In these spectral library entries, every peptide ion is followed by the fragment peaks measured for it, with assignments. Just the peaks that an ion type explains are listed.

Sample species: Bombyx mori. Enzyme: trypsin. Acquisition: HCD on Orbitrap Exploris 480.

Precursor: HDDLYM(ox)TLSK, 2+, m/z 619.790
129.102 100 y_1-18
130.086 23 y_1-17
136.076 16 imm Y
147.113 41 y_1
216.136 10 y_2-18
234.145 42 y_2
253.093 38 b_2
347.229 8 y_3
350.109 6 b_3-18
368.120 16 b_3
396.154 8 b_6^2
448.272 15 y_4
453.210 6 a_4
481.205 19 b_4
587.791 28 precursor-64^2
616.271 8 a_5
644.267 27 b_5
694.380 5 y_6-64
727.306 6 b_6-64
791.301 11 b_6
828.351 5 b_7-64
874.342 13 b_7-18
892.353 9 b_7
922.489 9 y_8-64
986.487 7 y_8
1037.515 16 y_9-64
1101.514 11 y_9
ID confidence: 0.99

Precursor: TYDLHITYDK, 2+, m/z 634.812
136.076 24 imm Y
147.113 33 y_1
223.156 7 int. LH-28
237.124 100 a_2
244.129 4 y_2-18
245.115 3 y_2-17
251.151 15 int. LH
262.140 22 y_2
265.119 16 b_2
279.098 7 int. YD
352.200 3 int. HIT
362.135 3 b_3-18
364.236 4 int. LHI
366.178 21 int. DLH
380.145 32 b_3
388.702 7 y_6^2
425.203 11 y_3
445.242 4 y_7^2
479.262 8 int. DLHI
493.231 3 b_4
502.759 3 y_8^2
526.252 28 y_4
529.244 4 int. YDLH
584.290 7 y_9^2
602.294 11 a_5
630.293 16 b_5
639.336 21 y_5
725.358 5 b_6-18
743.370 11 b_6
776.396 24 y_6
826.413 3 b_7-18
844.424 3 b_7
889.482 11 y_7
986.500 3 y_8-18
1004.507 24 y_8
ID confidence: 0.99

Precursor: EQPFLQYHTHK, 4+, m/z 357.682
229.116 24 y_5^3
240.096 59 b_2-18
252.638 11 y_4-18^2
258.109 100 b_2
266.162 21 y_2-18
284.172 30 y_2
337.151 16 b_3-18
355.160 14 b_3
385.222 23 y_3
398.698 25 y_6-17^2
504.270 12 y_4-18
522.281 12 y_4
668.310 11 y_5-17
685.346 9 y_5
ID confidence: 0.99

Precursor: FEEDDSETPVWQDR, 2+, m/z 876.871
175.119 32 y_1
231.098 84 int. ET
241.082 6 int. EE-18
244.094 3 int. QD
249.124 60 a_2
259.091 6 int. EE
277.119 51 b_2
290.146 10 y_2
342.092 6 int. EDD-18
360.105 4 int. EDD
406.161 9 b_3
418.205 18 y_3
521.187 6 b_4
587.259 4 y_4-17
604.286 31 y_4
636.215 4 b_5
703.359 4 y_5
783.383 5 y_6-17
800.407 100 y_6
901.454 40 y_7
1012.485 3 y_8-18
1030.499 19 y_8
1117.528 29 y_9
1232.556 17 y_10
1347.585 21 y_11
1458.616 6 y_12-18
1476.631 21 y_12
ID confidence: 0.99

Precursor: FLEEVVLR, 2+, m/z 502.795
120.081 100 imm F
158.093 4 y_1-17
175.119 23 y_1
215.139 5 int. LE-28
233.165 40 a_2
243.135 3 int. LE
261.159 10 b_2
271.177 5 y_2-17
288.203 20 y_2
358.163 4 int. EEV
387.271 6 y_3
486.342 10 y_4
615.383 20 y_5
726.414 5 y_6-18
744.427 53 y_6
857.512 11 y_7
ID confidence: 0.99

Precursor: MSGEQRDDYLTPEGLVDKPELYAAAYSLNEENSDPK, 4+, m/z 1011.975
284.125 16 int. PEG
340.188 10 int. PEL
359.193 6 y_3
373.136 6 int. NEE
397.209 10 int. PEGL
446.223 8 y_4
496.279 8 int. PEGLV
541.715 5 b_9^2
560.268 13 y_5
574.285 6 int. PELYA
598.253 6 b_10^2
611.307 10 int. PEGLVD
639.776 10 b_11-18^2
648.781 19 b_11^2
689.304 14 b_6
790.338 6 b_14^2
818.355 16 y_7
915.372 8 y_8-17
919.358 15 b_8
932.398 49 y_8
1045.482 25 y_9
1082.421 18 b_9
1115.493 7 y_10-17
1132.514 44 y_10
1167.516 6 a_10
1187.570 12 b_21^2
1195.509 33 b_10
1268.565 5 a_11
1278.548 22 b_11-18
1295.580 28 y_11
1296.559 100 b_11
1366.624 14 y_12
1375.661 12 b_25^2
1437.661 7 y_13
1522.650 6 b_13
1692.772 6 b_15
1791.835 8 b_16
1906.855 9 b_17
ID confidence: 0.99